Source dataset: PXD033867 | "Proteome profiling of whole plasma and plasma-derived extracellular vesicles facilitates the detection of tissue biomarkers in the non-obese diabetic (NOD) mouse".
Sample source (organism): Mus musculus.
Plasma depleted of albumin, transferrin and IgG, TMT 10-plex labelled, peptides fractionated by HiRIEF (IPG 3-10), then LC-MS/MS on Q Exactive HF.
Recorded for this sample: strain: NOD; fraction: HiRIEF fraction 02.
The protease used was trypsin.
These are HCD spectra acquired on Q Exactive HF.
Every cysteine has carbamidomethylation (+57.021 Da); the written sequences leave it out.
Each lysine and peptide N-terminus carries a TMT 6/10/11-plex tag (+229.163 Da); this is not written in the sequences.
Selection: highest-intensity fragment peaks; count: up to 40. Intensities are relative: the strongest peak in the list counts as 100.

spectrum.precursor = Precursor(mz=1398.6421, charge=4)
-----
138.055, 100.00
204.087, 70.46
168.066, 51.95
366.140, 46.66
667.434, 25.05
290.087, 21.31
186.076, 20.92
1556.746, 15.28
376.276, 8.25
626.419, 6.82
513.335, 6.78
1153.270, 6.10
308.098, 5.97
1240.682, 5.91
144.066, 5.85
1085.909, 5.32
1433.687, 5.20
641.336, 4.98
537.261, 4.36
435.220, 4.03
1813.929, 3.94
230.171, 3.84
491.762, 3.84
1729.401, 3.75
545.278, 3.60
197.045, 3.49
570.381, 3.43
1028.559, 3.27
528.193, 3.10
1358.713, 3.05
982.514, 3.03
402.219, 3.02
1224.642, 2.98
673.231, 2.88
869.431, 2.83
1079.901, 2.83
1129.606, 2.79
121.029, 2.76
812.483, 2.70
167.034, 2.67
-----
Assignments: no ion series assigned
Candidate sequences: no peptide assigned